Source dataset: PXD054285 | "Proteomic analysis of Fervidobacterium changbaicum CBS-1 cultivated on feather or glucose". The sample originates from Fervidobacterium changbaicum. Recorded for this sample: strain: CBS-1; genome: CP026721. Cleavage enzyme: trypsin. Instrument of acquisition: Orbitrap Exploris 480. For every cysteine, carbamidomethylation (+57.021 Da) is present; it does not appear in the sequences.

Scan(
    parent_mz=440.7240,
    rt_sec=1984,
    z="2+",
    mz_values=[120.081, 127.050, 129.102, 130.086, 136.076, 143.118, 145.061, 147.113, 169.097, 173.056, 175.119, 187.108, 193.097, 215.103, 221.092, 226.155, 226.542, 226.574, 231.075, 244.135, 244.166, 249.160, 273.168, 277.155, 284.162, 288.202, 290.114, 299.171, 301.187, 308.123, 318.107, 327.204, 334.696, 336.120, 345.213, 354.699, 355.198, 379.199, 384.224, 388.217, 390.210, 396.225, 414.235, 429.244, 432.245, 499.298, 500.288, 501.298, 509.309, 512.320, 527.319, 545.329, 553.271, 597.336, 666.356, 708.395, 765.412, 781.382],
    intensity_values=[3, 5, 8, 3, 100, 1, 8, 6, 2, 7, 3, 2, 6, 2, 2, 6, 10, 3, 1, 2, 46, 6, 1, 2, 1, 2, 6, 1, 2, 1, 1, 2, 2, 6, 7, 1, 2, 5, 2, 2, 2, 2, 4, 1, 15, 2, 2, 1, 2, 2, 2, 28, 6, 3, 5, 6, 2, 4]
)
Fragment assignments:
136.076,imm. Y
244.166,y2
545.329,y5
432.245,y4
145.061,a2
129.102,y1-18
173.056,b2
345.213,y3
193.097,GY-28 internal
226.155,y2-18
336.120,b3
708.395,y6
249.160,YL-28 internal
147.113,y1
414.235,y4-18
130.086,y1-17
527.319,y5-18
327.204,y3-18
221.092,GY internal
277.155,YL internal
765.412,y7
273.168,y5^2
318.107,b3-18
308.123,a3
354.699,y6^2
Likeliest peptide: DGYLSTPK 99%
Mods: none; Calculated mass: 879.4338 Da; Error: -0.4 ppm; Matched intensity: 75%; Bond coverage: 7 of 7; Taxon: Fervidobacterium changbaicum; Neutral mass: 879.433 Da